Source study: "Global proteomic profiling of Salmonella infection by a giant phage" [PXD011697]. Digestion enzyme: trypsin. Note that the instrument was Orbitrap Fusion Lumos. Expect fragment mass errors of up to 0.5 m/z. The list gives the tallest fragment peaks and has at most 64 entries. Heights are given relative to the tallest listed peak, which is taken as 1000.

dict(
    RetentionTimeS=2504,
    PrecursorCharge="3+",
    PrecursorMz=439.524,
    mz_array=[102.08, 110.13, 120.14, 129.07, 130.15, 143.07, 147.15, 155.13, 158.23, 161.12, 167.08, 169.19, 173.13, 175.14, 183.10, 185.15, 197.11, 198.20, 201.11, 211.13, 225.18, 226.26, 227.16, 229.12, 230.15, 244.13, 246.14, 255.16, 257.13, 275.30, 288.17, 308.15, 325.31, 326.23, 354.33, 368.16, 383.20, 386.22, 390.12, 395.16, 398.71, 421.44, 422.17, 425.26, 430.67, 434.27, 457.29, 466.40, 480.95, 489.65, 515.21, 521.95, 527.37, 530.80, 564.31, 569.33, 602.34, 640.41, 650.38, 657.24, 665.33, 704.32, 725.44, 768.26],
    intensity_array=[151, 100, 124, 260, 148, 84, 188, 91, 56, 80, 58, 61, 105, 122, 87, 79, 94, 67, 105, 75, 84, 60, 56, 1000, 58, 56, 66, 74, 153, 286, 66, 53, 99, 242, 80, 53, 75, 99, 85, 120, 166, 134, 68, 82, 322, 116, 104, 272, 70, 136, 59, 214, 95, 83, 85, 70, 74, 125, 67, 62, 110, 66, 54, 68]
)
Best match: C[Pyro-carbamidomethyl]LEAAM[Oxidation]DHDKK
Assignment confidence: 75%
Alternatives: n/a
Observed mass: 1315.550 Da
Peak assignments:
229.12,a2
430.67,y7^2+
275.30,y2
466.40,y8^2+
521.95,b9^2+ or y9-18^2+
147.15,y1
257.13,b2
395.16,y6^2+
457.29,b4
110.13,imm H
386.22,b3
527.37,y4
390.12,y3
530.80,y9^2+
368.16,b3-18